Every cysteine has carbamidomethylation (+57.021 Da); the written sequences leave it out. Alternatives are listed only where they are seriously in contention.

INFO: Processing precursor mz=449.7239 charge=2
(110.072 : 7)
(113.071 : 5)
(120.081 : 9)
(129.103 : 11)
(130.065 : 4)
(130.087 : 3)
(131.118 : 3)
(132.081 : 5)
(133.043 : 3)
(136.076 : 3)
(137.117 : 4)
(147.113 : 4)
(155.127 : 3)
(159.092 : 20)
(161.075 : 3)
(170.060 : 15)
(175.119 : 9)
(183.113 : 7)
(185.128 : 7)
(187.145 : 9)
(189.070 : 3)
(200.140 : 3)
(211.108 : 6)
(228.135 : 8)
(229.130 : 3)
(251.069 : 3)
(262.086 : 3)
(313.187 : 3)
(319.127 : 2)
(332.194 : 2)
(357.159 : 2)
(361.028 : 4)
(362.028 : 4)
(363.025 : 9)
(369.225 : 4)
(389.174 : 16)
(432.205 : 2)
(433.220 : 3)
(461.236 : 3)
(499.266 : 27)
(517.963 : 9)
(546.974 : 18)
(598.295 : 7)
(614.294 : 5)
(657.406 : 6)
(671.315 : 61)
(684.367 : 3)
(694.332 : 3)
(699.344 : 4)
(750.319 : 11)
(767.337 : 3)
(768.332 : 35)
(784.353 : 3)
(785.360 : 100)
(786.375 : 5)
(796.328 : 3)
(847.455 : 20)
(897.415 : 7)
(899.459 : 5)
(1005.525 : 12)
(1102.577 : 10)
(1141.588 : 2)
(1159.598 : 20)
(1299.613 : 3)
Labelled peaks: [(185.128, "y(1) +R(+10)"), (313.187, "y(2) +Q"), (499.266, "y(3) +W"), (614.294, "y(4) +D"), (671.315, "y(5) +G"), (785.360, "y(6) +N"), (228.135, "b(2) +IN"), (768.332, "y(6)-NH3"), (211.108, "b(2)-NH3"), (200.140, "a(2)"), (159.092, "imm(W)")]
Rank 1: INGDWQR(+10)
Match confidence: 0.99
Theoretical neutral mass: 897.4332 Da
Explained intensity: 46%
Bonds covered: 6 of 6
Protein match: Leucine-rich PPR motif-containing protein, mitochondrial (LRPPRC, P42704)
Organism: Homo sapiens
Order taken from the database: none

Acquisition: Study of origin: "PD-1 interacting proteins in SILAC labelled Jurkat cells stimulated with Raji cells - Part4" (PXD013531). Material from Homo sapiens was analysed. Proteolysis was carried out with trypsin. Source instrument: Orbitrap Fusion Lumos. Note that fragments of known charge are reported as if singly charged.